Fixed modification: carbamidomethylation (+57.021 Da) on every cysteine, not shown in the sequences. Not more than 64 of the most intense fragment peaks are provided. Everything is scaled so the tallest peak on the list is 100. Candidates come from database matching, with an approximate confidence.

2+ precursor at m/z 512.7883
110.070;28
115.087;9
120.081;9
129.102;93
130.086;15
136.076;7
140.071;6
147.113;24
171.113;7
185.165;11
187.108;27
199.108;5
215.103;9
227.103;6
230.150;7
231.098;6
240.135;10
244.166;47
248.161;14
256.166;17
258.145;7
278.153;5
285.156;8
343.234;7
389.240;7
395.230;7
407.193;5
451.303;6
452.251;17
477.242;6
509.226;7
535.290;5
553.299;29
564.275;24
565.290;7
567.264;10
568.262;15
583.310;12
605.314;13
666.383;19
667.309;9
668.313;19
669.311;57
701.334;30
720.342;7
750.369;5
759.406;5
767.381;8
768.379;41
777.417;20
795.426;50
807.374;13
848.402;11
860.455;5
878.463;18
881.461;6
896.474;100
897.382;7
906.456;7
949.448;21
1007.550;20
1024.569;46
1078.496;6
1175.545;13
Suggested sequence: KTEITGFTK [very high]
PTMs: none
Chemical formula: C46H77N11O15
Share of listed intensity explained: 45%
Cleavages seen: 8 of 8
Precursor neutral mass: 1023.562 Da
Order not fixed by the main ion series: none
Annotation:
| m/z | ion |
|---|---|
| 147.113 | y1 |
| 248.161 | y2 |
| 395.230 | y3 |
| 452.251 | y4 |
| 553.299 | y5 |
| 666.383 | y6 |
| 795.426 | y7 |
| 896.474 | y8 |
| 230.150 | b2 |
| 777.417 | b7 |
| 878.463 | b8 |
| 129.102 | y1-H2O |
| 130.086 | y1-NH3 |
| 535.290 | y5-H2O |
| 759.406 | b7-H2O |
| 860.455 | b8-H2O |
| 1024.569 | prec |
| 407.193 | int(TGFT) |
| 120.081 | Imm-F |
Likely co-fragmented peptide: DVM[Oxidation]PETFHSSNTR, charge 3, m/z 512.90; its peaks: b2 215.103, y4 477.242, y5 564.275, y6 701.334, y7 848.402, y8 949.448, y9 1078.496, y10 1175.545

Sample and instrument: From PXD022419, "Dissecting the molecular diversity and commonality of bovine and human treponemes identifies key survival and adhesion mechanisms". Recorded for this sample: organism: Treponema phagedenis; material: cell pellet. The digesting enzyme was trypsin. Tandem mass spectra were obtained on Q Exactive.